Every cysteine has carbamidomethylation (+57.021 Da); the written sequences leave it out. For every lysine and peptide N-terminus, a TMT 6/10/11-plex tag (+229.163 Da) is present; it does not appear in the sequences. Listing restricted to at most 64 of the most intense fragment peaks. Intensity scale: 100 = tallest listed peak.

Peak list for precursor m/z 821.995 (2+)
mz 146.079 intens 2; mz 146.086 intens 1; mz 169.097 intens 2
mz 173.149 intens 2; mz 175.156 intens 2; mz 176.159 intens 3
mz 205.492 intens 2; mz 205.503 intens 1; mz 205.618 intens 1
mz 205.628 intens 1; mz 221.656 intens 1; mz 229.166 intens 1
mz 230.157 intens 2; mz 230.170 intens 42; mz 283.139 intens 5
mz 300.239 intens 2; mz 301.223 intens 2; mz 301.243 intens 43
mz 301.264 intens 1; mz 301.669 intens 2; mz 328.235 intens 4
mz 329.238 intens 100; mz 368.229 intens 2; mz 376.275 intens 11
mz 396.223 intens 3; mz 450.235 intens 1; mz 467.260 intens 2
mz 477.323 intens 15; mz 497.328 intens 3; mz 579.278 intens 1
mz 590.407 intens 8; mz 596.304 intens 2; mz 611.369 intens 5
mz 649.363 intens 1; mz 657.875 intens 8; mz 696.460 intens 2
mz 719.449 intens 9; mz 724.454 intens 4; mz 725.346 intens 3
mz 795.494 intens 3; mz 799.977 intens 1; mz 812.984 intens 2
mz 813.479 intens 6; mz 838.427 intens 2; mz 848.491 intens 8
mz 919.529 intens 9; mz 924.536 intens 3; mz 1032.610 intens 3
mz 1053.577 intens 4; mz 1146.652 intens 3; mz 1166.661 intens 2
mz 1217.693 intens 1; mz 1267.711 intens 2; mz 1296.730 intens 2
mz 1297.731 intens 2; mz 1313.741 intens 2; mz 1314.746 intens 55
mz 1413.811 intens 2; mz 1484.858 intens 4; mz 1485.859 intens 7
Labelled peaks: 376.275 (y1), 477.323 (y2), 590.407 (y3), 719.449 (y4), 848.491 (y5), 919.529 (y6), 1032.610 (y7), 1146.652 (y8), 1217.693 (y9), 1314.746 (y10), 657.875 (y10^2), 329.238 (b1), 497.328 (b3), 611.369 (b4), 724.454 (b5), 795.494 (b6), 924.536 (b7), 1053.577 (b8), 1166.661 (b9), 1267.711 (b10), 1296.730 (y10-H2O), 649.363 (y10-NH3^2), 301.243 (a1), 696.460 (a5), 812.984 (precursor-H2O^2), 813.479 (precursor-NH3^2), 169.097 (internal PA), 283.139 (internal PAN), 396.223 (internal PANL), 467.260 (internal PANLA), 596.304 (internal PANLAE), 230.170 (tag ion), 1297.731 (y10-H2O M+1)
Matches:
1. VPANLAEEITK 99%
Matched intensity: 87%
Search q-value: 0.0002
Protein's organism: Oceanidesulfovibrio marinus
Observed mass: 1641.975 Da
Stretches of unproven order: none

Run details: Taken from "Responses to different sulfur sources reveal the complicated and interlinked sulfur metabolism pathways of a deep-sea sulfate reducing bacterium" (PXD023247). The material is from Oceanidesulfovibrio marinus. The sample: run type: fraction series; strain: CS1; material: cells. enzyme=trypsin. The instrument was Q Exactive Plus, and the fragmentation method was HCD.